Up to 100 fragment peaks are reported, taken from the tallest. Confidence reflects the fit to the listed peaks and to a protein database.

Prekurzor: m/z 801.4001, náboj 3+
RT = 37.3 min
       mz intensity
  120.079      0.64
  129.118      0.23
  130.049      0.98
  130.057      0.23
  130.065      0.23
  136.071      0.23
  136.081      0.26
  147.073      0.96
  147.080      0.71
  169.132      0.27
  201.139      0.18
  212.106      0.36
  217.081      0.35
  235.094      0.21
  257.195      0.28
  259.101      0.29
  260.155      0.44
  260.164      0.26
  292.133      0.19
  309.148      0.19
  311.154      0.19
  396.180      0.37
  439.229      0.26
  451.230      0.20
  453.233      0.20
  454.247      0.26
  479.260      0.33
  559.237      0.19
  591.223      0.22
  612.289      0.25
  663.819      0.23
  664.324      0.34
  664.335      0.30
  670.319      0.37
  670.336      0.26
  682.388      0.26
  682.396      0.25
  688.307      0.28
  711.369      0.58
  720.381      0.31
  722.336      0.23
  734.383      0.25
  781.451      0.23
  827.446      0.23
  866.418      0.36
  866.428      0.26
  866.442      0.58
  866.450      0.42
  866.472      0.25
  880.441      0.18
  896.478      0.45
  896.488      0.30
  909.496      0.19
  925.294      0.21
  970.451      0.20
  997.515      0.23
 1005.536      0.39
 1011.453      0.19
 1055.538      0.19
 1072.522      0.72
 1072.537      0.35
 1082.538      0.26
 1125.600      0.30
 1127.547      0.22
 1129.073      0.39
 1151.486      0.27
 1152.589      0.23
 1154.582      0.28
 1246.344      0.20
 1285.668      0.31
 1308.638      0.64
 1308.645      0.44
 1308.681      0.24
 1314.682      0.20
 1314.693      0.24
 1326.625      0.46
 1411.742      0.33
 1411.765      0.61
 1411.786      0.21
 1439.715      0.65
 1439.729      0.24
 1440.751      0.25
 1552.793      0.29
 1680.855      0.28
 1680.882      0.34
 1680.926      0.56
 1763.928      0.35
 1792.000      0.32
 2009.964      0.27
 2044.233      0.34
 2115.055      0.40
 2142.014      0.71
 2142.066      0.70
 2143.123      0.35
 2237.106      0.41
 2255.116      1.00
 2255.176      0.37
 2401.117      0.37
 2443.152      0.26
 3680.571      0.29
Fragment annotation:
120.079	immonium F
130.049	y1-NH3
147.073	y1
259.101	internal SGN
260.164	y2
396.180	b5
663.819	b13^2
664.324	b13^2 M+1
711.369	b14-H2O^2
720.381	b14^2
722.336	y7
734.383	b8
1005.536	b10
1152.589	b11
1308.638	b13-H2O
1326.625	b13
1411.742	a14
1439.729	b14
1440.751	b14 M+1
1552.793	b15
1680.882	b16
1763.928	b17-H2O
Putative IDs: {"PGPSGPQLRDFSSIIQTCSGNIQ": "90%"}
Precursor mass error: +3.7 ppm
Bond coverage: 10 of 22
From protein: Syntaxin-12 (STX12, Q86Y82)
Location: 12-34
Species: Homo sapiens
Precursor neutral mass: 2401.178 Da

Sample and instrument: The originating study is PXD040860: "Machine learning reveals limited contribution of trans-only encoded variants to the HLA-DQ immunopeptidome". Organism(s): Homo sapiens. Experimental condition: run type: fraction series; strain: IHW09090; material: HLA-homozygous B lymphoblastoid cells; medium: RPMI with 15% fetal bovine serum and sodium pyruvate; extract: HLA-DQ-bound peptides (SPVL3 antibody affinity eluate); fraction: RP-HPLC fraction 25. These peptides were analyzed without prior protease digestion. Instrument used: TripleTOF 5600.